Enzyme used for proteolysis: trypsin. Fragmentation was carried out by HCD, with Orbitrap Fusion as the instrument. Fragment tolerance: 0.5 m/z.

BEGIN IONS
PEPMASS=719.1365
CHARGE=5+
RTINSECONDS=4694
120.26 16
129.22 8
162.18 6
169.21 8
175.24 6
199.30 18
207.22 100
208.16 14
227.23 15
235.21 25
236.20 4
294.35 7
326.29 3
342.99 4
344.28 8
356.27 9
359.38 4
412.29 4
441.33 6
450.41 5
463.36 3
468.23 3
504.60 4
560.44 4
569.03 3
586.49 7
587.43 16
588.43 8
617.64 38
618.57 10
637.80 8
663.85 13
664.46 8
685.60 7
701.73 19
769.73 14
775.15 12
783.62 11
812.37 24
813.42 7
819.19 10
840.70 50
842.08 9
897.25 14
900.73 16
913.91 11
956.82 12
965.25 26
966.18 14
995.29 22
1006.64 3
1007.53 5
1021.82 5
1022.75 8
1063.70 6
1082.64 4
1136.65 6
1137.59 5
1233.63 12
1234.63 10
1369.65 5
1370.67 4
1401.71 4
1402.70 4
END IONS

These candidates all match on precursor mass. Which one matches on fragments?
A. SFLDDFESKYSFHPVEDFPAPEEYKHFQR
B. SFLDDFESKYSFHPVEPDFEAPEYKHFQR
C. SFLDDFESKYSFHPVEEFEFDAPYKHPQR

A, namely SFLDDFESKYSFHPVEDFPAPEEYKHFQR. Number of matched b and y ions: 30 for A, 22 for B and 15 for C.

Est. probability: 0.99
Fragment annotation: 120.26 F immonium, 175.24 y1, 207.22 a2, 235.21 b2, 294.35 y4 2+, 450.41 y3, 463.36 b4, 504.60 y7 2+, 569.03 y8 2+, 587.43 y4, 588.43 y4 13C, 617.64 y9 2+, 663.85 y16 3+, 701.73 y11 2+, 775.15 y12 2+, 842.08 b14-H2O 2+ or y20 3+, 897.25 y14 2+, 900.73 b15 2+, 913.91 y22 3+, 956.82 y23 3+ or b16-NH3 2+, 965.25 b16 2+, 995.29 y16 2+, 1007.53 y7, 1022.75 b17 2+, 1063.70 y17 2+, 1136.65 y8, 1137.59 y8 13C, 1233.63 y9, 1234.63 y9 13C, 1369.65 y22 2+, 1401.71 y11, 1402.70 y11 13C